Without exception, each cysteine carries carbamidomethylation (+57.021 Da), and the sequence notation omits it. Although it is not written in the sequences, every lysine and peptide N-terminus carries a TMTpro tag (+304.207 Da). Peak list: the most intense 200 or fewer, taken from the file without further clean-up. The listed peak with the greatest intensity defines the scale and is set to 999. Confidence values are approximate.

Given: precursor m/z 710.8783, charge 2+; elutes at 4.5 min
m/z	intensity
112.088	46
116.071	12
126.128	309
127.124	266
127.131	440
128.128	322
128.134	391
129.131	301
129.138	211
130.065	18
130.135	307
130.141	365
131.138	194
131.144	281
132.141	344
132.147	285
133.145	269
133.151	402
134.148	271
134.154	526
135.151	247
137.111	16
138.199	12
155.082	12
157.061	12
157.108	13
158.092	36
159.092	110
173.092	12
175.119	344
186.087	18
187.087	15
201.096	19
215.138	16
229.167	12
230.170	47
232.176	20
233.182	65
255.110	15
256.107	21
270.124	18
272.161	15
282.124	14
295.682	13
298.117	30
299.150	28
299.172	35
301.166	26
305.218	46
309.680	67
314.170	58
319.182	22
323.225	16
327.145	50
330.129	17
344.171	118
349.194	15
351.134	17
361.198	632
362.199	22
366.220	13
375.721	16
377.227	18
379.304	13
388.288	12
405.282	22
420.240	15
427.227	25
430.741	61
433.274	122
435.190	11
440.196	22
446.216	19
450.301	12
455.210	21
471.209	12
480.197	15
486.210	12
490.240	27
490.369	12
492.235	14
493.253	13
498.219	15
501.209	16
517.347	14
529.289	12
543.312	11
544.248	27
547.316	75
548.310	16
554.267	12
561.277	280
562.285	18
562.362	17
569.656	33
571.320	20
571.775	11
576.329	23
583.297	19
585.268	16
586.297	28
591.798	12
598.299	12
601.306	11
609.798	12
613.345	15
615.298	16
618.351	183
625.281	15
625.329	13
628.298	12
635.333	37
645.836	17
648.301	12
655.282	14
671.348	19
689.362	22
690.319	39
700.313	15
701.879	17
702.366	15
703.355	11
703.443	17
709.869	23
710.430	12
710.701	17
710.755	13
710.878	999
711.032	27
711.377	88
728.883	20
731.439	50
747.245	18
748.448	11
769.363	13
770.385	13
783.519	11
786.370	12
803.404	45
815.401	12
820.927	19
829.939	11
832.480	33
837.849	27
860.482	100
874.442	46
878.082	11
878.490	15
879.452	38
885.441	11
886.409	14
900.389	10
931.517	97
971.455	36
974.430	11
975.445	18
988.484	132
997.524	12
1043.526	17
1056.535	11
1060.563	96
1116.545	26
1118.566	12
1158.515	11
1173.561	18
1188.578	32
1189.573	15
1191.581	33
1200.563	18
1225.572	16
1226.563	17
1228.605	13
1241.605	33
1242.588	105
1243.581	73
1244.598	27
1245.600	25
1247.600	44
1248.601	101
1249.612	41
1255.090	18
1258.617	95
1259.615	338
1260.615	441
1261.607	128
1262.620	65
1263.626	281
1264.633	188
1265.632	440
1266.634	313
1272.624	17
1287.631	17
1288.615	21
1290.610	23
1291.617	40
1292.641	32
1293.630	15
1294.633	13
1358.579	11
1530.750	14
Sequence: QNALEAEWR - secure
Mods: only the fixed ones; Chemical formula: C56[13C]7H98N16[15N]2O19; Mass error: -0.8 ppm; Explained intensity: 66%; Backbone bonds with an ion: 8 of 8; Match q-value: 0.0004; Protein match: Utrophin (UTRN, P46939); Protein positions: 2435-2443; Observed mass: 1419.742 Da
Fragment annotation:
- 112.088: immonium R-NH3
- 126.128: reporter
- 127.124: reporter
- 127.131: reporter
- 128.128: reporter
- 128.134: reporter
- 129.131: reporter
- 129.138: reporter
- 130.135: reporter
- 130.141: reporter
- 131.138: reporter
- 131.144: reporter
- 132.141: reporter
- 132.147: reporter
- 133.145: reporter
- 133.151: reporter
- 134.148: reporter
- 134.154: reporter
- 135.151: reporter
- 157.108: y(1)-H2O
- 158.092: y(1)-NH3
- 159.092: immonium W
- 175.119: y(1)
- 186.087: internal-NA
- 299.172: internal-NAL
- 314.170: internal-ALE
- 330.129: internal-EAE
- 344.171: y(2)-NH3
- 361.198: y(2)
- 362.199: y(2) isotope
- 405.282: a(1)
- 433.274: b(1)
- 490.240: y(3)
- 544.248: y(4)-NH3
- 547.316: b(2)
- 561.277: y(4)
- 562.285: y(4) isotope
- 618.351: b(3)
- 690.319: y(5)
- 701.879: p-H2O 2+
- 702.366: p-NH3 2+
- 703.443: a(4)
- 710.878: p 2+
- 711.377: p 2+ isotope
- 731.439: b(4)
- 786.370: y(6)-NH3
- 803.404: y(6)
- 832.480: a(5)
- 860.482: b(5)
- 874.442: y(7)
- 931.517: b(6)
- 971.455: y(8)-NH3
- 988.484: y(8)
- 1043.526: b(7)-NH3
- 1060.563: b(7)

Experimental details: Source species: Homo sapiens. Enzyme: trypsin. MS instrument: Orbitrap Astral | fragmentation: HCD.